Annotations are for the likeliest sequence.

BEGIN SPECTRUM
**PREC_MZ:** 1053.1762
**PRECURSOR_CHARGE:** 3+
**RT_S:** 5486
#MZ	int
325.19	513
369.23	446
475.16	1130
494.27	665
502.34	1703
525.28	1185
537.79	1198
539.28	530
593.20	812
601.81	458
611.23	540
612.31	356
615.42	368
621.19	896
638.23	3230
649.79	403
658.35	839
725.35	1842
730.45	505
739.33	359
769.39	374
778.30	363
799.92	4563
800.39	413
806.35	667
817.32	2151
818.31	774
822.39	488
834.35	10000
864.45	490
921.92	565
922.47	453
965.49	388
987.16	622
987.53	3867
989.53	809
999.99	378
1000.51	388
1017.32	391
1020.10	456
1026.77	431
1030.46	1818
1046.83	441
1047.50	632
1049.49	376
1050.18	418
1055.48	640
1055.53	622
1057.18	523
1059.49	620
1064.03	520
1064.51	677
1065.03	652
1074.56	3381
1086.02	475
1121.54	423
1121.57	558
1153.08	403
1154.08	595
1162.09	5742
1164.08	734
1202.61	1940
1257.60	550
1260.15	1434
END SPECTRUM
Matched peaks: 325.19 internal PVQ | 475.16 b4 | 502.34 y4 | 525.28 internal PWLQ | 539.28 internal PVQVD | 615.42 y5 | 621.19 b5-NH3 | 638.23 b5 | 730.45 y6 | 806.35 a7 | 817.32 b7-NH3 | 834.35 b7 | 1000.51 y17^2 | 1030.46 b9 | 1047.50 p-NH3^3 | 1055.53 y18-H2O^2 | 1064.51 y18^2 | 1154.08 y20-NH3^2 | 1257.60 b11
First choice: MNNDYPVPVQVDGEPWLQPPC[Trioxidation]DITIIR (prob. 30%)
Observed mass: 3156.507 Da

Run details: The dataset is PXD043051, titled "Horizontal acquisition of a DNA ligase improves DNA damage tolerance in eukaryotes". In terms of species, the sample is from Adineta vaga. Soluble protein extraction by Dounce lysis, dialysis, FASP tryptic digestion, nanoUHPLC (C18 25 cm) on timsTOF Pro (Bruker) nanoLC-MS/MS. The sample: material: whole animal soluble protein extract. Protein cleavage by trypsin. MS instrument: timsTOF Pro.